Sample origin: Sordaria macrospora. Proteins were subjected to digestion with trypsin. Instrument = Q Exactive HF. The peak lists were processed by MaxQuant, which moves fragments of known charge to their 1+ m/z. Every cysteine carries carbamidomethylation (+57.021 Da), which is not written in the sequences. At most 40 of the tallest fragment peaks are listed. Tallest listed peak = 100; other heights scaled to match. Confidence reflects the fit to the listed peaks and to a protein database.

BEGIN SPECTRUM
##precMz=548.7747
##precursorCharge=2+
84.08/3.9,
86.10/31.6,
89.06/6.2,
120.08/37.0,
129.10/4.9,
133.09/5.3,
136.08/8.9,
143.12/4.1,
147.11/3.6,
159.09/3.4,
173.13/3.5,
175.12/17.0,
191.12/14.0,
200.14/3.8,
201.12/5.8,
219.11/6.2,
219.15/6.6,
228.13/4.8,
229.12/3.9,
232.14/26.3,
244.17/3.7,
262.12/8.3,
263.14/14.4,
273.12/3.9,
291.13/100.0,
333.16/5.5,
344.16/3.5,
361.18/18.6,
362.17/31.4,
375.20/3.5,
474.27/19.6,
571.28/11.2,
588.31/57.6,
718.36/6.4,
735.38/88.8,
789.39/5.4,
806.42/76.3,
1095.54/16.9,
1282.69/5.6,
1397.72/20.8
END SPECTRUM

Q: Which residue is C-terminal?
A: Arginine, written R.

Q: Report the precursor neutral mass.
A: That works out to 1095.535 Da: (m/z − 1.00728) × 2.

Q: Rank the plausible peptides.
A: YPTFNDALR
Certainty: 99%

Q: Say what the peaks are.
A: 735.38 is y6+ | 588.31 is y5+ | 120.08 is imm. F | 86.10 is imm. L/I | 362.17 is b3+ | 474.27 is y4+ | 175.12 is y1+ | 571.28 is y5-NH3+ | 136.08 is imm. Y | 262.12 is internal-FN | 718.36 is y6-NH3+ | 344.16 is b3-H2O+

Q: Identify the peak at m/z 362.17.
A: The annotation at m/z 362.17 is b3+, which stands for the first 3 residues (YPT), charge 1+.

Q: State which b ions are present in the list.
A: b3.

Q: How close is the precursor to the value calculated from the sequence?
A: Calculated m/z: 548.7747; error: -0.1 ppm.